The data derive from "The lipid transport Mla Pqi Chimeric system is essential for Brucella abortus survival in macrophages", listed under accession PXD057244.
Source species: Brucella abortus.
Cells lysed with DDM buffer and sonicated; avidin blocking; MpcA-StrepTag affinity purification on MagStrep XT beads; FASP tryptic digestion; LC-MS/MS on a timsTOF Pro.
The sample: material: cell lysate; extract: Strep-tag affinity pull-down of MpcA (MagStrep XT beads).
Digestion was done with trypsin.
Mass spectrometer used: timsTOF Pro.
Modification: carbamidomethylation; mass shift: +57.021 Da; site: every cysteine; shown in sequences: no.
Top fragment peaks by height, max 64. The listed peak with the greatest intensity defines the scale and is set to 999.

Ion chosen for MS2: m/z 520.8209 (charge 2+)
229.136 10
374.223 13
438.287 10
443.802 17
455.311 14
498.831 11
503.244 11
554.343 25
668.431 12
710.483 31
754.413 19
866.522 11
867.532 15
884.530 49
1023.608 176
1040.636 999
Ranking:
* RLNVALAQR | highly likely
Modifications: none
Chemical formula: C44H81N17O12
Calculated mass: 1039.6251 Da
Share of listed intensity explained: 78%
Backbone bonds with an ion: 3 of 8
Protein: OmpA family protein (BruAb1_1699, Q57BG6)
Position in protein: 180-188
Measured neutral mass: 1039.627 Da
Residues the ladder does not order: L2-A5, L6-Q8
Fragment assignments: 1040.636 (precursor), 884.530 (y8), 554.343 (b5), 754.413 (y7-NH3), 866.522 (b8)